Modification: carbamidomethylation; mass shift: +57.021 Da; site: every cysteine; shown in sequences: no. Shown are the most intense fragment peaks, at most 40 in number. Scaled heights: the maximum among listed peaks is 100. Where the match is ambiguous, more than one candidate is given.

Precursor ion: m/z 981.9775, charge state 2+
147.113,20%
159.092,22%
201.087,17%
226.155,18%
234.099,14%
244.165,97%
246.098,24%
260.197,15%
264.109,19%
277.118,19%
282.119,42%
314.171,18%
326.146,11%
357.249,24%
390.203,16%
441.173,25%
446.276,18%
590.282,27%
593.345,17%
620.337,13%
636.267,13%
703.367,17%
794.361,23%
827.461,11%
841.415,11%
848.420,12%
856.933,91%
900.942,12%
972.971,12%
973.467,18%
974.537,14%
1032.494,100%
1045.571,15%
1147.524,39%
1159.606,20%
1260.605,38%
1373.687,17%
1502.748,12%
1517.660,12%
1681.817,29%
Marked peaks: 147.113: y1 +K, 260.197: y2 +L, 446.276: y3 +W, 593.345: y4 +F, 1681.817: y14, 841.415: y14 2+, 282.119: b3 +GSH, 636.267: b12 2+, 1517.660: b14 +VF, 900.942: y15-H2O 2+, 264.109: b3-H2O, 972.971: precursor-H2O 2+, 973.467: precursor-NH3 2+, 159.092: W immonium
Top candidate: GSHPNEQSFSEAVFWLK
Certainty: 90%
Also possible: EAIFEIIDPEADTSKER (confidence 5%)
More than one sequence is compatible with the scan.
Elemental formula: C90H127N23O27
Calculated monoisotopic mass: 1961.9272 Da
Mass error: +6.8 ppm
Share of listed intensity explained: 26%
Cleavages seen: 6 of 16
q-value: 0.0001
Taxon: Nematostella vectensis
Measured neutral mass: 1961.940 Da
Residues whose order the peaks leave open: G1-H3, P4-A12

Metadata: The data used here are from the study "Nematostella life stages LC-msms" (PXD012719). The analysed material came from Nematostella vectensis. The proteins underwent trypsin digestion. Acquisition: HCD on Q Exactive.